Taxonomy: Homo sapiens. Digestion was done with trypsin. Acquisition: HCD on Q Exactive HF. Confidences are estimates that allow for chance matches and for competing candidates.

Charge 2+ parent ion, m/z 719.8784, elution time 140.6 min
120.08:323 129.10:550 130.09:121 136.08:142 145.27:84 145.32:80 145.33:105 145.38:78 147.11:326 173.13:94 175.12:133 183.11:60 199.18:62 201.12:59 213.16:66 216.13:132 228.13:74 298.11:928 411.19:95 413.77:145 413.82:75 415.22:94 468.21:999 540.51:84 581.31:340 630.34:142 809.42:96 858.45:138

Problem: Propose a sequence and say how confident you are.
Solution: SKDSLVDIIGIC(+47.98)K, strong, 90%

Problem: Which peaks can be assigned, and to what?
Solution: y1-H2O at 129.10; y1-NH3 at 130.09; y1 at 147.11; internal SL-CO at 173.13; internal SL-H2O at 183.11; internal SL at 201.12; internal LV at 213.16; b2 at 216.13; y2 at 298.11; y3 at 411.19; internal DSLV at 415.22; y4 at 468.21; b6 at 630.34; y7 at 809.42; b8 at 858.45

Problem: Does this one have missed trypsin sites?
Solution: Yes, 1: after K2.